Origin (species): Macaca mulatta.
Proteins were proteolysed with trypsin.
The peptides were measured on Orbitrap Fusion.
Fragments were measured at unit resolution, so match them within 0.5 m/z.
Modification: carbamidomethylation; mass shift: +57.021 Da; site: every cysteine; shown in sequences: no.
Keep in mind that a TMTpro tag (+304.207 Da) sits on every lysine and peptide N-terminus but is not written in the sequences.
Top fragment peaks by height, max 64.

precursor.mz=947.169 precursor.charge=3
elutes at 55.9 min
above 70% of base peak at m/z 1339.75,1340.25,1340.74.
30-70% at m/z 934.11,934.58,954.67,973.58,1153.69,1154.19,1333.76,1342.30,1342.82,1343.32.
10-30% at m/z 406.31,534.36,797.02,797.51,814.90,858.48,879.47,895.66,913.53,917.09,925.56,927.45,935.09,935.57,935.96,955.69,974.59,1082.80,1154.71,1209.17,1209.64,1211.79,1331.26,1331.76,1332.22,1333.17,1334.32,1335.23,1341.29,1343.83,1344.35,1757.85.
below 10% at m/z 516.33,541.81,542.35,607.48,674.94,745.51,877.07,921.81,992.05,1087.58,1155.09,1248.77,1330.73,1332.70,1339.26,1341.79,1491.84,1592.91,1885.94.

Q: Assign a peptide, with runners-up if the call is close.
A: TQPNLDNCPFHEQPHLKR
Certainty: 0.99

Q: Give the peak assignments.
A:
mz,ion
973.58,b6
934.11,y12^2
954.67,y5
1153.69,y16^2
1331.76,y8-NH3
534.36,b2
974.59,b6 13C
797.02,y10^2
1333.17,b17^2
955.69,y5 13C
879.47,b12^2
1082.80,y6
858.48,b5
1211.79,y7
814.90,b11^2
406.31,b1
1757.85,b12
877.07,y11^2
1087.58,b7
1592.91,y10
674.94,y8^2
541.81,y6^2
1330.73,y8-H2O
1885.94,b13
607.48,y2
1491.84,b10
516.33,b2-H2O
745.51,b4

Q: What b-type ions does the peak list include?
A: b1, b2, b4, b5, b6, b7, b10, b11, b12, b13 and b17.

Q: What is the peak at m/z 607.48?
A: The peak at m/z 607.48 is assigned to y2, which represents the last 2 residues (KR), charge 1+.

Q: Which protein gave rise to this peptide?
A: Cystatin-C (CST3, O19092), residues 102 to 119; it is shared, with other genes numbering 1.